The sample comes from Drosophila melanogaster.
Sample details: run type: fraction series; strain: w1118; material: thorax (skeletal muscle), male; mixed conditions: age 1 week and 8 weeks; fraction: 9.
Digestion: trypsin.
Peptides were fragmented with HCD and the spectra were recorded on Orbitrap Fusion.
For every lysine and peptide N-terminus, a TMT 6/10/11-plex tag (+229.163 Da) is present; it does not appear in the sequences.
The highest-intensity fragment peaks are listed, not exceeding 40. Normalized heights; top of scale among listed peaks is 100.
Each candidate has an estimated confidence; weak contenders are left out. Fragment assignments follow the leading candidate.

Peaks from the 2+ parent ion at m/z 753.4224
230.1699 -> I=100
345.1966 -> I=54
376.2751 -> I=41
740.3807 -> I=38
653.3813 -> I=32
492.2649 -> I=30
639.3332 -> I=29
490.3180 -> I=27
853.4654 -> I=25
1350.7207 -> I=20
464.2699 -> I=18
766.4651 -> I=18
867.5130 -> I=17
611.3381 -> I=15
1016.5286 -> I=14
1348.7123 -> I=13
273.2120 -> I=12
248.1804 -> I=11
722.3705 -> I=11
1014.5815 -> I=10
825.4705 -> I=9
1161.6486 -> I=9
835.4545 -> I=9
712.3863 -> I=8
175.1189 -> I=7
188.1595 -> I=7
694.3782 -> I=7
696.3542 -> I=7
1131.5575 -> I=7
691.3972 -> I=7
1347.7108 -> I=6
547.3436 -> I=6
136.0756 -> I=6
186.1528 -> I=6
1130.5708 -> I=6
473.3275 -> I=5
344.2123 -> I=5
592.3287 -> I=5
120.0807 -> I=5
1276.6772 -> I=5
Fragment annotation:
ion	m/z
cleaved tag	230.1699
b1	345.1966
y1	376.2751
b4	740.3807
y3	653.3813
b2	492.2649
b3	639.3332
y2	490.3180
b5	853.4654
a2	464.2699
y4	766.4651
y5	867.5130
a3	611.3381
b6	1016.5286
b4-H2O	722.3705
y6	1014.5815
a5	825.4705
y7	1161.6486
b5-H2O	835.4545
a4	712.3863
immonium Y	136.0756
b7	1130.5708
immonium F	120.0807
Suggested sequence: DFFTLYNK (very high, 99%)
Mods: only the fixed ones
Theoretical neutral mass: 1504.8332 Da
Share of listed intensity explained: 79%
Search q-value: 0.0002
From protein: Mitochondrial import inner membrane translocase subunit Tim10B (Tim9b, Q9Y0V3)
Precursor neutral mass: 1504.830 Da